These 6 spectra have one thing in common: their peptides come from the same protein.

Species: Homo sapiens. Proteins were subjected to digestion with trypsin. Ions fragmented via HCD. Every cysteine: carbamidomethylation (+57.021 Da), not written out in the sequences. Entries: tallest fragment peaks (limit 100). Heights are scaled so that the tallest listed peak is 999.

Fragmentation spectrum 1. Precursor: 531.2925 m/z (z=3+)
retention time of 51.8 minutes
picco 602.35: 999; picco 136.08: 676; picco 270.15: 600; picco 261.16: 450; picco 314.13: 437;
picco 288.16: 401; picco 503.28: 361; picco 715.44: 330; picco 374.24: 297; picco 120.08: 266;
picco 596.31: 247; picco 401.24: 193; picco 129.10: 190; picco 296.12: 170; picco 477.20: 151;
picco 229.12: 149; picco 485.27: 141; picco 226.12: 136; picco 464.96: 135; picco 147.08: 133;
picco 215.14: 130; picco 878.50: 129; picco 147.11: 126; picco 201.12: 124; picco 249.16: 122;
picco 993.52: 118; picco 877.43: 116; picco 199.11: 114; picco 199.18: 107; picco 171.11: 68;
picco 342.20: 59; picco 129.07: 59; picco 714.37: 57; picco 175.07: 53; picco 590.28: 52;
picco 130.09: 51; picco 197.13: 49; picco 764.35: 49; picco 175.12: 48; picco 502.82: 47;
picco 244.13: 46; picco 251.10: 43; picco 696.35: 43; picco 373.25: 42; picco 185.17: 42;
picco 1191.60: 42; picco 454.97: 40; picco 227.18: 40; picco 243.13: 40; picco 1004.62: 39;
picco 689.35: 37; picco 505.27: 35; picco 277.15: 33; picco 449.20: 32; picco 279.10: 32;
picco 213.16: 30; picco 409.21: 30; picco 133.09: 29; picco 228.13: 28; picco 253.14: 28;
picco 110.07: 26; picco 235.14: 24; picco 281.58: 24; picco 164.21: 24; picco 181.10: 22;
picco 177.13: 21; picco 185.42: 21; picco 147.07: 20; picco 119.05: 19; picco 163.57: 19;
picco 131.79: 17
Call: SSLLPTDYLVEINK (very high, 99%)
Peak annotations:
147.11  y1
261.16  y2
374.24  y3
503.28  y4
602.35  y5
715.44  y6
878.50  y7
993.52  y8
596.31  y10²⁺
175.07  b2
288.16  b3
401.24  b4
714.37  b7
877.43  b8
129.10  y1-H2O
130.09  y1-NH3
244.13  y2-NH3
485.27  y4-H2O
270.15  b3-H2O
147.08  a2
171.11  int PT-CO
181.10  int PT-H2O
185.17  int LV-CO
199.11  int PT
199.18  int LL-CO
201.12  int SL
213.16  int LV
215.14  int EI-CO
227.18  int LL
228.13  int IN
229.12  int VE
243.13  int EI
249.16  int YL-CO
251.10  int DY-CO
277.15  int YL
279.10  int DY
296.12  int PTD-H2O
314.13  int PTD
342.20  int LVE
477.20  int PTDY
689.35  int PTDYLV
136.08  immonium Y

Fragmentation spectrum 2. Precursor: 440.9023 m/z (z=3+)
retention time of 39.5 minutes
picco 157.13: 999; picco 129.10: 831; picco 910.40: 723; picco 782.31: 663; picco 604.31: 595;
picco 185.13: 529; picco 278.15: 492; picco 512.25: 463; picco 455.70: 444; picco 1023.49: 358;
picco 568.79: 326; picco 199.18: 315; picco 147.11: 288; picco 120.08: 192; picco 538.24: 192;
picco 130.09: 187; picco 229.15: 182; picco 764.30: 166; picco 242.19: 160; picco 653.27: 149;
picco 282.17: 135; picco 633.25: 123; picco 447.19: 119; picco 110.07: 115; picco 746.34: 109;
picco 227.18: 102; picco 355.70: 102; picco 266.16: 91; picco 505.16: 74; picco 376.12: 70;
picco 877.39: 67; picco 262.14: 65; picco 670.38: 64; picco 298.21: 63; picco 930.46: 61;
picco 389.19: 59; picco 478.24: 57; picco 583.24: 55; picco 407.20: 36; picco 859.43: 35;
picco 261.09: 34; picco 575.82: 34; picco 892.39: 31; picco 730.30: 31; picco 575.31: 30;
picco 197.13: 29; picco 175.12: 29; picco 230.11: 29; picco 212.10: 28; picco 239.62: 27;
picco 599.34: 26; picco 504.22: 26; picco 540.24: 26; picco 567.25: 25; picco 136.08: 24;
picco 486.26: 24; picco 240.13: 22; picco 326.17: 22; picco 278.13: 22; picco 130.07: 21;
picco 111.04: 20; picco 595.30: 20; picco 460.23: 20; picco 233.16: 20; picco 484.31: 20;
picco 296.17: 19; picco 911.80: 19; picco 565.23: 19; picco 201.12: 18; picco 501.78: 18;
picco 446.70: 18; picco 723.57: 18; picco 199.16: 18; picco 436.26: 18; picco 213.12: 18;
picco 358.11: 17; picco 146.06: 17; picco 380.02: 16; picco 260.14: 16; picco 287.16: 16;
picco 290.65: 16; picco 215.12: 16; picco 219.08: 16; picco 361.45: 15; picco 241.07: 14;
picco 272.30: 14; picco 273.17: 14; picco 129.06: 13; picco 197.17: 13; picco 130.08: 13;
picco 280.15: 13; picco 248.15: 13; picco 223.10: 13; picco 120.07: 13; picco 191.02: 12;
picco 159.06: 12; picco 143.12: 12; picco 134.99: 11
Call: LAILKEDMEMK (very high, 99%)
Peak annotations:
147.11  y1
278.15  y2
407.20  y3
538.24  y4
653.27  y5
782.31  y6
910.40  y7
455.70  y7²⁺
1023.49  y8
512.25  y8²⁺
568.79  y9²⁺
604.31  y10²⁺
185.13  b2
298.21  b3
129.10  y1-H2O
130.09  y1-NH3
260.14  y2-H2O
389.19  y3-H2O
764.30  y6-H2O
892.39  y7-H2O
446.70  y7-H2O²⁺
447.19  y7-NH3²⁺
595.30  y10-H2O²⁺
157.13  a2
199.18  int IL-CO
227.18  int IL
242.19  int LK
261.09  int ME
358.11  int EDM-H2O
376.12  int EDM
484.31  int ILKE
486.26  int LKED
504.22  int KEDM
505.16  int EDME

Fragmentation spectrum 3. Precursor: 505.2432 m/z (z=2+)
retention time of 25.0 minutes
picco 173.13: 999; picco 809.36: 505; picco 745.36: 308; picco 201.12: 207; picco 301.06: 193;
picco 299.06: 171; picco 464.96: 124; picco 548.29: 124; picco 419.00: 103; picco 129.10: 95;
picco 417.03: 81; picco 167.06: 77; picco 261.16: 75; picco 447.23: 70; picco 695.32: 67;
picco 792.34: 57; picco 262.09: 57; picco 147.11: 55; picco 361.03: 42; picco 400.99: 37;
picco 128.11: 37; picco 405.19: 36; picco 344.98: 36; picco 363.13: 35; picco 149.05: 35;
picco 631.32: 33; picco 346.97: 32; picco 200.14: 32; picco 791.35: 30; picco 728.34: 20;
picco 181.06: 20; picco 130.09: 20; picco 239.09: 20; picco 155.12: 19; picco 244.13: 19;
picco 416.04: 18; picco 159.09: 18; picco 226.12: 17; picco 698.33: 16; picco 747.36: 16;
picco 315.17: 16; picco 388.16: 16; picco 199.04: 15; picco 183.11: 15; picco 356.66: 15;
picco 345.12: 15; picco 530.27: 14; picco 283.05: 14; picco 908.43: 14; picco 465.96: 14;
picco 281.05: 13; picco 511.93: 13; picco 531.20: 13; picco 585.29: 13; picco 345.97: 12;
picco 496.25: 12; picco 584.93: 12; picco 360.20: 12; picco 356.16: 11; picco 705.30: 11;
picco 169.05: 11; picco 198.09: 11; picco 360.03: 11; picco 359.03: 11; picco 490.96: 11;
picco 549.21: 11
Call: TVNM[Oxidation]TWNK (very high, 99%)
Peak annotations:
147.11  y1
261.16  y2
447.23  y3
548.29  y4
695.32  y5
809.36  y6
405.19  y6²⁺
908.43  y7
201.12  b2
315.17  b3
129.10  y1-H2O
130.09  y1-NH3
244.13  y2-NH3
530.27  y4-H2O
631.32  y5-CH4SO
745.36  y6-CH4SO
791.35  y6-H2O
792.34  y6-NH3
183.11  b2-H2O
173.13  a2
262.09  int NM[Oxidation]
345.12  int NM[Oxidation]T-H2O
363.13  int NM[Oxidation]T
159.09  immonium W

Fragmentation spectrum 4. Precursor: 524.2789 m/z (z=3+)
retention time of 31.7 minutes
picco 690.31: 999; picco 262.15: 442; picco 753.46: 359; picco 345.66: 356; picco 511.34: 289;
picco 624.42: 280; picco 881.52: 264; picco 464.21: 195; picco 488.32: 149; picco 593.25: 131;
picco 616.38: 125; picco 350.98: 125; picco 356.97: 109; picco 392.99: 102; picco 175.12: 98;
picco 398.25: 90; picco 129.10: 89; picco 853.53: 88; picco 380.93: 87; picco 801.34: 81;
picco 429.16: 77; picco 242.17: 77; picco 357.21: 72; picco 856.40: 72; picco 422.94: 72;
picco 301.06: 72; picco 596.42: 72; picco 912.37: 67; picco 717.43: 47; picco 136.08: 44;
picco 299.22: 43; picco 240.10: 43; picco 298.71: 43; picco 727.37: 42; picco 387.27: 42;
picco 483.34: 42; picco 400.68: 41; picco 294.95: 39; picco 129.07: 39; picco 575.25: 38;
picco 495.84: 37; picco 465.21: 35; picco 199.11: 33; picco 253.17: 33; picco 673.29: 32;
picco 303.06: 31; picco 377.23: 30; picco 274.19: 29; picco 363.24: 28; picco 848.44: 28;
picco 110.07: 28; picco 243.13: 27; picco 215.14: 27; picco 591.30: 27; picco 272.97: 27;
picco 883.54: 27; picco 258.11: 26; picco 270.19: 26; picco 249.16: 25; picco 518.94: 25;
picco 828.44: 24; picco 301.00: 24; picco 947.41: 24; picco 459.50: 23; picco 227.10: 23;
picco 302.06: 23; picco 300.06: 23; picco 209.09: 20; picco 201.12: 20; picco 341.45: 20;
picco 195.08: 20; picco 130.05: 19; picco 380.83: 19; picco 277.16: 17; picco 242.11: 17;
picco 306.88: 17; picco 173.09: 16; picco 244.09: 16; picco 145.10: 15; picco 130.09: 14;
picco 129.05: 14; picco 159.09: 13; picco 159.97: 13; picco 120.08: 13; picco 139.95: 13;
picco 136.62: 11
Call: LRQLLEQPESDSR (very high, 99%)
Peak annotations:
175.12  y1
262.15  y2
464.21  y4
593.25  y5
690.31  y6
345.66  y6²⁺
947.41  y8
270.19  b2
398.25  b3
511.34  b4
624.42  b5
753.46  b6
377.23  b6²⁺
881.52  b7
575.25  y5-H2O
673.29  y6-NH3
801.34  y7-NH3
400.68  y7-H2O²⁺
253.17  b2-NH3
483.34  a4
596.42  a5
853.53  a7
199.11  int PE-CO
209.09  int PE-H2O
215.14  int LE-CO
227.10  int PE
240.10  int EQ-H2O
243.13  int LE
258.11  int EQ
429.16  int PESD

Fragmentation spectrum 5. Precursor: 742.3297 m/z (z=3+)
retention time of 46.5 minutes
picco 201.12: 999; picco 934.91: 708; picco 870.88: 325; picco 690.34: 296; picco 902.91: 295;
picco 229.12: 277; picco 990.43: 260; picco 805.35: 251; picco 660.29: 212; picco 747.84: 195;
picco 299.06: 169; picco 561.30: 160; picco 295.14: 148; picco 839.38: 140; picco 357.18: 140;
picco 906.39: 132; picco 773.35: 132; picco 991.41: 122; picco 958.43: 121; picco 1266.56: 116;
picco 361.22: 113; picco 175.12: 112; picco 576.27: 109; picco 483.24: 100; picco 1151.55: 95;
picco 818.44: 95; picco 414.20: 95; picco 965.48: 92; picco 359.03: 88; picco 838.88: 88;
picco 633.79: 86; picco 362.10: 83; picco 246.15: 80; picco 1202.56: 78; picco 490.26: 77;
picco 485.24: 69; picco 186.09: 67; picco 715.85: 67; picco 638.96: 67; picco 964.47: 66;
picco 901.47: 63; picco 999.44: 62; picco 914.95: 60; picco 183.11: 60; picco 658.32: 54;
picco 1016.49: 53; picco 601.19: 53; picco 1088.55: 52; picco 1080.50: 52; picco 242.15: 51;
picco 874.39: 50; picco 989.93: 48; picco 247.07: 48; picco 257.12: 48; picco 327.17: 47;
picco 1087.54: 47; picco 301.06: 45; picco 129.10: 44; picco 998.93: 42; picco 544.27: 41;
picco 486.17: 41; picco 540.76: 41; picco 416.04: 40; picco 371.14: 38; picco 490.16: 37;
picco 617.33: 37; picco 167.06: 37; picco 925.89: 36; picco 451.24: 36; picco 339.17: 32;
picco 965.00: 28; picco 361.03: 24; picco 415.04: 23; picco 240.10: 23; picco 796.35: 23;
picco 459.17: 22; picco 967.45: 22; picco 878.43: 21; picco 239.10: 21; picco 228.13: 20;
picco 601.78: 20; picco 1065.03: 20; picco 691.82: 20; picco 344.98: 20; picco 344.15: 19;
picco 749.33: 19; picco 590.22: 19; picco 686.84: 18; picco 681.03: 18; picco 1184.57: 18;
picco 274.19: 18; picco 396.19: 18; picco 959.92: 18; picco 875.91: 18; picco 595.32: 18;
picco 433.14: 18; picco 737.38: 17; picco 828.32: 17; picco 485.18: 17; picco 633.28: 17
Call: DLQGAMDDLDADM[Oxidation]KEAESVR (very high, 99%)
Peak annotations:
175.12  y1
274.19  y2
361.22  y3
490.26  y4
561.30  y5
690.34  y6
818.44  y7
965.48  y8
483.24  y8²⁺
1080.50  y9
540.76  y9²⁺
1151.55  y10
576.27  y10²⁺
1266.56  y11
633.79  y11²⁺
747.84  y13²⁺
805.35  y14²⁺
870.88  y15²⁺
906.39  y16²⁺
934.91  y17²⁺
998.93  y18²⁺
229.12  b2
357.18  b3
414.20  b4
485.24  b5
544.27  y5-NH3
901.47  y8-CH4SO
451.24  y8-CH4SO²⁺
1087.54  y10-CH4SO
601.78  y11-CH4SO²⁺
715.85  y13-CH4SO²⁺
773.35  y14-CH4SO²⁺
796.35  y14-H2O²⁺
838.88  y15-CH4SO²⁺
902.91  y17-CH4SO²⁺
925.89  y17-H2O²⁺
989.93  y18-H2O²⁺
990.43  y18-NH3²⁺
339.17  b3-H2O
396.19  b4-H2O
828.32  b8-H2O
201.12  a2
186.09  int QG
242.15  int LQ
247.07  int MD
257.12  int QGA
344.15  int DDL
362.10  int MDD
433.14  int AMDD
459.17  int DDLD
839.38  y15-CH4SO²⁺ M+1
1088.55  y10-CH4SO M+1

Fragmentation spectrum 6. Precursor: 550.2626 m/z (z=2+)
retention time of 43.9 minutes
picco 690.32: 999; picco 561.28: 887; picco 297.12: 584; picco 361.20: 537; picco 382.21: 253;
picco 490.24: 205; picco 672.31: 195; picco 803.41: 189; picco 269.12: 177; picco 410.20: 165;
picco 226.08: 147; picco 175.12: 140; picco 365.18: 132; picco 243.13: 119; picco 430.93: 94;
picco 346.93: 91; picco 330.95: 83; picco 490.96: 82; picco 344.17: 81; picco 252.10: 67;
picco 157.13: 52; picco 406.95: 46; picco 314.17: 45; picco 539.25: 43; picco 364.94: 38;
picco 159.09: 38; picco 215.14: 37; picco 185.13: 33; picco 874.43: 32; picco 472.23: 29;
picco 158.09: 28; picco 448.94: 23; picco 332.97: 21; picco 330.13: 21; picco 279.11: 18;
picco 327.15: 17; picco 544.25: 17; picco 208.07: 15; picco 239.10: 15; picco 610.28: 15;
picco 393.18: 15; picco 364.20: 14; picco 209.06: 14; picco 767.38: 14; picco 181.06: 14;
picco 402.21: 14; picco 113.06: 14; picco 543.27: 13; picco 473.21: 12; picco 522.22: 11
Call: [Gln->pyro-Glu]-QNALEAEWR (very high, 99%)
Peak annotations:
175.12  y1
361.20  y2
490.24  y3
561.28  y4
690.32  y5
803.41  y6
402.21  y6²⁺
226.08  b2
297.12  b3
410.20  b4
539.25  b5
610.28  b6
158.09  y1-NH3
344.17  y2-NH3
472.23  y3-H2O
473.21  y3-NH3
543.27  y4-H2O
544.25  y4-NH3
672.31  y5-H2O
208.07  b2-H2O
209.06  b2-NH3
279.11  b3-H2O
393.18  b4-NH3
522.22  b5-NH3
269.12  a3
382.21  a4
157.13  int AL-CO
185.13  int AL
215.14  int LE-CO
243.13  int LE
314.17  int ALE
330.13  int EAE
159.09  immonium W

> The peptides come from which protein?
Utrophin (UTRN, P46939).